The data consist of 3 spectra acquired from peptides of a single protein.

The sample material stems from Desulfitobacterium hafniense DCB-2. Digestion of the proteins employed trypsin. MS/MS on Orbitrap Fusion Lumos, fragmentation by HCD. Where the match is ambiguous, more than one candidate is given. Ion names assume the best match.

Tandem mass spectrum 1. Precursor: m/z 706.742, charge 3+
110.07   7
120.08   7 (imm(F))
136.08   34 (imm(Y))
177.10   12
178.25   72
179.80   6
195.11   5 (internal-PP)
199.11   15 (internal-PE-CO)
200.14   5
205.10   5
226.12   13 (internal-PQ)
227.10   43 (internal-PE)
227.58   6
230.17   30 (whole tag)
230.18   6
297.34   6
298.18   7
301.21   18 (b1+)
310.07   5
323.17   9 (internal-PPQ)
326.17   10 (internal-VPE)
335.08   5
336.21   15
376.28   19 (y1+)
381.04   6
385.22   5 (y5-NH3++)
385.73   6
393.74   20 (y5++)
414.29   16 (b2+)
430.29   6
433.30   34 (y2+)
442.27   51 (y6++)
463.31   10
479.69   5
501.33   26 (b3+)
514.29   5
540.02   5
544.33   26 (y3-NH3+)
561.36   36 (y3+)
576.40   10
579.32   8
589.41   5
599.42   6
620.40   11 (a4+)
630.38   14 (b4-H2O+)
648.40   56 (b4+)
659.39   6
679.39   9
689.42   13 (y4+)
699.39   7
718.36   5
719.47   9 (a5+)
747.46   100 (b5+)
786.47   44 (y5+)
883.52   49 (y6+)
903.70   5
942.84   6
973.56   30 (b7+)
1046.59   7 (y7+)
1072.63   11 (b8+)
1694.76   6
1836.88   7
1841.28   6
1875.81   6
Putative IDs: {"[+229.1629]-AISFVPEVYPPQQGK[+229.1629]": "99%"}

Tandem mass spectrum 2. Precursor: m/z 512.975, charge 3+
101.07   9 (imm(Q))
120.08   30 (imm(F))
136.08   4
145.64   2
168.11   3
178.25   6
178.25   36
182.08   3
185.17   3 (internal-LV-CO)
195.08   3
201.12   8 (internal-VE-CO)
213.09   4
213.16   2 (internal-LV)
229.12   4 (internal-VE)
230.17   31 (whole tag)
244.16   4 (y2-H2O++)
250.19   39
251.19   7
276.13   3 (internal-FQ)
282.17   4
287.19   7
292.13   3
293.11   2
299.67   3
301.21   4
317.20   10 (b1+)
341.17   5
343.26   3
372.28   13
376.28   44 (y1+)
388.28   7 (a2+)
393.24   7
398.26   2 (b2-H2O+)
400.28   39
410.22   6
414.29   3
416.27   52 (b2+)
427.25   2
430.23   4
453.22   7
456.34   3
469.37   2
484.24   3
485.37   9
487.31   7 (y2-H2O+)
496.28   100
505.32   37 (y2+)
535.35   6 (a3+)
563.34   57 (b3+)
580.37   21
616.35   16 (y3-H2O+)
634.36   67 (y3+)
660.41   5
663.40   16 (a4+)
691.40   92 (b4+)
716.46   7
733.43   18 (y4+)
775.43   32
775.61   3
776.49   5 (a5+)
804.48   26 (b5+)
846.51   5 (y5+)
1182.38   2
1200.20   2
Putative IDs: {"[+229.1629]-SVFQLVEEK[+229.1629]": "99%"}

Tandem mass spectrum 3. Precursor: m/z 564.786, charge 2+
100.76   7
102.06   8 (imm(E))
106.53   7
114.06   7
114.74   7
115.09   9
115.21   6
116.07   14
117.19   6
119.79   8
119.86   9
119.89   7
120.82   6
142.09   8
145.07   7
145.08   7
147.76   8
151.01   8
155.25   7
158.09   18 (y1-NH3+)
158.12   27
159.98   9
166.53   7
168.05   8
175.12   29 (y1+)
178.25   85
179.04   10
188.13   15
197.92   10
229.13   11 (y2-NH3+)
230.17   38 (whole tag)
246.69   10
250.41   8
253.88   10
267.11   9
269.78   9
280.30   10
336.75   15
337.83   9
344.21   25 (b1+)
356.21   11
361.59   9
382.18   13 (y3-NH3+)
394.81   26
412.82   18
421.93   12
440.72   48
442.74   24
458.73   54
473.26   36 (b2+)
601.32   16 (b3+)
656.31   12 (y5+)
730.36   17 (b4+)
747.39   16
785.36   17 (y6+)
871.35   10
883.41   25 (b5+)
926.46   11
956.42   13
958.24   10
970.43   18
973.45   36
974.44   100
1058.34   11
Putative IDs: {"[+229.1629]-NEQEH[+15.9949]AR": "90%"}

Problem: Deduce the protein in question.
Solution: Rubrerythrin (Dhaf_2235, B8FSQ7).

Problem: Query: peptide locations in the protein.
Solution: AISFVPEVYPPQQGK (52-66), SVFQLVEEK (203-211), NEQEHAR (266-272).

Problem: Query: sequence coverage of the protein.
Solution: The protein has 392 residues and they cover 31 of them (8%).